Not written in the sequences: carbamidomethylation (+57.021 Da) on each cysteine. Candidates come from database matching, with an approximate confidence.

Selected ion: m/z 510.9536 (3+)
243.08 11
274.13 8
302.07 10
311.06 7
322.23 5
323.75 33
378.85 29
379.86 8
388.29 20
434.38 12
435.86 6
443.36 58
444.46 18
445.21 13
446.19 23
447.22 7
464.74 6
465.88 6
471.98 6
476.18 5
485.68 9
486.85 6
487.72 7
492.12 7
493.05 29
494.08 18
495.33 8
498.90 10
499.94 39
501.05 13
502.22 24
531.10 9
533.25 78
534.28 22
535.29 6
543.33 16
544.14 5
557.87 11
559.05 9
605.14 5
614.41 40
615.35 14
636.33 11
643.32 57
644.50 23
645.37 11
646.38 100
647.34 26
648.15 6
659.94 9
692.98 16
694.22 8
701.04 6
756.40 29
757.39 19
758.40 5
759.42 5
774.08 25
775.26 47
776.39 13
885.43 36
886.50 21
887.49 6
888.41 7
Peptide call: LPTSIMLEISDALK
Estimated confidence: probable
Theoretical neutral mass: 1529.8375 Da
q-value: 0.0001
Protein match: ABI family member 3 binding protein (Abi3bp, A0A338P6S8)
Position in protein: 286-299
Organism: Mus musculus
Precursor neutral mass: 1529.839 Da
Fragment annotation:
243.08	y2-NH3
323.75	y6²⁺
378.85	b7²⁺
388.29	y7²⁺
434.38	b8-H2O²⁺
435.86	y8-H2O²⁺
443.36	b8²⁺
445.21	y8²⁺
446.19	y4
447.22	y4+i
499.94	b9²⁺
533.25	y5
534.28	y5+i
543.33	b10²⁺
636.33	b12²⁺
643.32	b6
644.50	b6+i
646.38	y6
647.34	y6+i
692.98	b13²⁺
756.40	b7
775.26	y7
776.39	y7+i
885.43	b8
886.50	b8+i
888.41	y8

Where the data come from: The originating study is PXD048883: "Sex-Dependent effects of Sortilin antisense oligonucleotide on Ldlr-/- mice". Species of origin: Mus musculus. Recorded for this sample: material: aortic arch; genotype: Ldlr knockout; medium: high-fat diet; time: 15 weeks of treatment; treatment: control antisense oligonucleotide (ASO-CT). Proteolysis was carried out with trypsin. Peptides were fragmented with CID and the spectra were recorded on Orbitrap Fusion Lumos. Fragment m/z values are accurate only to about 0.5.